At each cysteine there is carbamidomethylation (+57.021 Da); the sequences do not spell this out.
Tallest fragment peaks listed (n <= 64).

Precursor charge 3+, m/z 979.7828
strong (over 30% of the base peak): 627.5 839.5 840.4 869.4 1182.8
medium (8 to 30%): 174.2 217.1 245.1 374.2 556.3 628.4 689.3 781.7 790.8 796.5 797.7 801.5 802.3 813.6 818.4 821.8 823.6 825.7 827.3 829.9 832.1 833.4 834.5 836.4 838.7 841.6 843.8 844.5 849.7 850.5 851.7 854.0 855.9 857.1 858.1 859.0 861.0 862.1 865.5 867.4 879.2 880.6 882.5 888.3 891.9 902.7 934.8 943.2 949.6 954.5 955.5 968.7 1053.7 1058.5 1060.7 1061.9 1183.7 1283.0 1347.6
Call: PFESIDEGQVTHNWDEVDPDPNQLR
Reliability: strong, 90%
Other possibilities: none
Modified residues: none; Calculated mass: 2936.3213 Da; Mass error: +1.8 ppm; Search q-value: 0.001; Source protein: Homogentisate 1,2-dioxygenase (HGD, Q93099); Organism: Homo sapiens
Peak identities:
| m/z | ion |
|---|---|
| 627.5 | y5 |
| 839.5 | y7 |
| 954.5 | y8 |
| 1060.7 | y18^2+ |
| 1182.8 | y20^2+ |
| 1283.0 | y22^2+ |
| 1347.6 | y23^2+ |
| 245.1 | b2 |
| 374.2 | b3 |
| 689.3 | b6 |
| 818.4 | b7 |
| 943.2 | b16^2+ |
| 859.0 | y14-18^2+ |
| 556.3 | b5-18 |
| 869.4 | b15-18^2+ |
| 217.1 | a2 |
| 628.4 | y5 M+1 |
| 840.4 | y7 M+1 |
| 955.5 | y8 M+1 |

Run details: Organism of origin: Homo sapiens. Peptides were generated by digestion with trypsin. Mass spectrometer Orbitrap Eclipse, fragmentation HCD. Fragment masses are of low resolution, good to about 0.5 m/z.